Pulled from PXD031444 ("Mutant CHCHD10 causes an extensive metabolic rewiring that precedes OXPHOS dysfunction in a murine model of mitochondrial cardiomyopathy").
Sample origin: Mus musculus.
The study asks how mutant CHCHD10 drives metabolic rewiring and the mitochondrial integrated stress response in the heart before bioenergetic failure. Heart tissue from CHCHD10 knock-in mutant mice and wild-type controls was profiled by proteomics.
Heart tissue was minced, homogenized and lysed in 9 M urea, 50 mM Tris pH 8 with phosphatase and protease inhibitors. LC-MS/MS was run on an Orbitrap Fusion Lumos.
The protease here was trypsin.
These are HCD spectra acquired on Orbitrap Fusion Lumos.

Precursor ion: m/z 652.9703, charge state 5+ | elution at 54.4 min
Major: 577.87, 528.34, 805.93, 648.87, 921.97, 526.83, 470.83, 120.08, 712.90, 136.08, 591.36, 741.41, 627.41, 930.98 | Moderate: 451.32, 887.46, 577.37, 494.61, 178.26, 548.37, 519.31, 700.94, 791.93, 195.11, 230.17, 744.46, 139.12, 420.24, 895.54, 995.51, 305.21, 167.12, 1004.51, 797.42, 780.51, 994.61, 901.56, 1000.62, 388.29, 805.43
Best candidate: (+304.21)-DVTK(+304.21)EDQGEYSFVVDGK(+304.21)K(+304.21) (firm, 99%)
Modified residues: a TMTpro tag on the N-terminus, a TMTpro tag on K4, a TMTpro tag on K17 and a TMTpro tag on K18
Chemical formula: C121[13C]28H238N26[15N]8O45
Precursor mass error: +2.1 ppm
Intensity explained: 83%
Protein match: Titin (Ttn, A2ASS6)
Observed mass: 3259.815 Da
Order not shown by the fragments: T3-K4, G16-K17
Marked peaks: [(120.08, "F immonium"), (136.08, "Y immonium"), (305.21, "intact tag"), (420.24, "b1"), (451.32, "y1"), (470.83, "y3(2+)"), (519.31, "b2"), (526.83, "b4(2+)"), (528.34, "y4(2+)"), (577.87, "y5(2+)"), (591.36, "b5(2+)"), (627.41, "y6(2+)"), (648.87, "b6(2+)"), (700.94, "y7(2+)"), (712.90, "b7(2+)"), (741.41, "b8(2+)"), (744.46, "y8(2+)"), (797.42, "b9-NH3(2+)"), (805.93, "b9(2+)"), (887.46, "b10(2+)"), (921.97, "b11-H2O(2+)"), (930.98, "b11(2+)"), (995.51, "b12-H2O(2+)"), (1004.51, "b12(2+)")]